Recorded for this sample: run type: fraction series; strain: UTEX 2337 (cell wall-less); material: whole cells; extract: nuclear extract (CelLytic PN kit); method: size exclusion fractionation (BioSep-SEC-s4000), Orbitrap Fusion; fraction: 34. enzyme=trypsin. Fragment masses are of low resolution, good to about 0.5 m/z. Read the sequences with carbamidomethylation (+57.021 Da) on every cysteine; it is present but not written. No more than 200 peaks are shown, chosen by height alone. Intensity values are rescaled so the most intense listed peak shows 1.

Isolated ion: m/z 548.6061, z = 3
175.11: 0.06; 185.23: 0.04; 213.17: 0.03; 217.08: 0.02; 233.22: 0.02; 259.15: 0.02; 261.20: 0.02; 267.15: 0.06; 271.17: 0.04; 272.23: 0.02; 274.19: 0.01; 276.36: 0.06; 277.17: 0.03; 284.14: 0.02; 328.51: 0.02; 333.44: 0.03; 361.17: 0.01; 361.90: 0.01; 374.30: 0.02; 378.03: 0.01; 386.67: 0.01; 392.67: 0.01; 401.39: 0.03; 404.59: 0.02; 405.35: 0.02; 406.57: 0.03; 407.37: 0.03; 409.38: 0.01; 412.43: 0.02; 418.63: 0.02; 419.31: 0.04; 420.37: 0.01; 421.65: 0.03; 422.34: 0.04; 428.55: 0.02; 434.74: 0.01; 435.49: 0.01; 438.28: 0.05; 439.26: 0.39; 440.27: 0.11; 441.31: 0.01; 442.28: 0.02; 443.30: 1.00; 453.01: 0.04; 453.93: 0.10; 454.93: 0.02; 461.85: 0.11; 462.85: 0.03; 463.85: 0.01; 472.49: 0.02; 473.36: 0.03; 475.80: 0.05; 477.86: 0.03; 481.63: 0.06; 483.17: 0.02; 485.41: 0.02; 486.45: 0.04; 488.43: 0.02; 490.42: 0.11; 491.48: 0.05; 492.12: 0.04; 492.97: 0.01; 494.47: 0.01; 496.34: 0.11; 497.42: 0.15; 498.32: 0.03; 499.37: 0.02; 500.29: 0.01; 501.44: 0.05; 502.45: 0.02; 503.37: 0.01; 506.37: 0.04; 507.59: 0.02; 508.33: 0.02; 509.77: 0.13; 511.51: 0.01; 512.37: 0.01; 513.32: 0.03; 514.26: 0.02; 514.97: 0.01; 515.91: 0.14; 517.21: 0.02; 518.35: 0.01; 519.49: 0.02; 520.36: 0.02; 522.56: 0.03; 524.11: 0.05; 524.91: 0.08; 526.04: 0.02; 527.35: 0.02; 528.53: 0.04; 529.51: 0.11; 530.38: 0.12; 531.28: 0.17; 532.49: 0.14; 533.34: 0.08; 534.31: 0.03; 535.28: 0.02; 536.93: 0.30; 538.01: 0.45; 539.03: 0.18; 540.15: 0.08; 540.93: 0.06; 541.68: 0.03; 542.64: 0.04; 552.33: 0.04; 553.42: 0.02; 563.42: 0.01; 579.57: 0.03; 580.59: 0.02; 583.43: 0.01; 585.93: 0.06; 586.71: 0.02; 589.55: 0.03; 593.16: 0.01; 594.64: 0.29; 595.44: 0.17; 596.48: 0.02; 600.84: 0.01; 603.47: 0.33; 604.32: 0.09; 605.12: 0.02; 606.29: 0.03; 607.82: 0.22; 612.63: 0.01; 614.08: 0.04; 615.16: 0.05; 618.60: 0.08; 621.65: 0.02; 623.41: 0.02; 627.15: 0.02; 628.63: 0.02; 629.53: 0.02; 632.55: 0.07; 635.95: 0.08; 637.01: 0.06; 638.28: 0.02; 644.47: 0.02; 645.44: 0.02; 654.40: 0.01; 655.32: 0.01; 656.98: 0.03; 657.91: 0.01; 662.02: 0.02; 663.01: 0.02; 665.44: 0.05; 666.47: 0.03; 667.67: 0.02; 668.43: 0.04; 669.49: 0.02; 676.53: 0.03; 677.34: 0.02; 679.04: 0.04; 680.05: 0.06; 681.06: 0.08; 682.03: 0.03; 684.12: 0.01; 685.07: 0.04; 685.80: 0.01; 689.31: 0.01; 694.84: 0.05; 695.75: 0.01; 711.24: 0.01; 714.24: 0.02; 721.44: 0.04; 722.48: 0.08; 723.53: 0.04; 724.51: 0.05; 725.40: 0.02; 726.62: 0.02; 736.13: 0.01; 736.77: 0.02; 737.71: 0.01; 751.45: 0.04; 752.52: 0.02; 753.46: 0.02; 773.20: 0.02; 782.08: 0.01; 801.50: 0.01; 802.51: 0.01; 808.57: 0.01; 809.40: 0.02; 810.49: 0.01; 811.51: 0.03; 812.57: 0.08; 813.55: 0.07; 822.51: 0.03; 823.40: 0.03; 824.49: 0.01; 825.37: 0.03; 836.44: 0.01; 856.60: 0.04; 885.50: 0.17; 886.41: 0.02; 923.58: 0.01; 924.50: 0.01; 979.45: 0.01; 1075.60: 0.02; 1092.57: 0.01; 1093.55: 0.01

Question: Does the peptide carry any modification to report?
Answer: No, none.

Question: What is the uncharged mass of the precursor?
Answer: The neutral mass is 1642.796 Da, from (m/z − 1.00728) × 3.

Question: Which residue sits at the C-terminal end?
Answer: Arginine, written R.

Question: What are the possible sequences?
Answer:
1. SNHVPADSNGLIYTR - firm

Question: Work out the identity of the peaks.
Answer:
* 175.11 = y_1
* 438.28 = b_4
* 439.26 = y_3
* 440.27 = y_3 iso1
* 461.85 = b_9(2+)
* 490.42 = b_10(2+)
* 538.01 = b_11-H2O(2+)
* 552.33 = y_4
* 603.47 = b_12(2+)
* 606.29 = b_6
* 665.44 = y_5
* 666.47 = y_5 iso1

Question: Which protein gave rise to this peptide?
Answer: Desiccation-related protein PCC13-62 (CHLRE_01g033300v5, A8HQR8), residues 251 to 265.

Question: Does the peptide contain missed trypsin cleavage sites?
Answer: Missed sites: 0.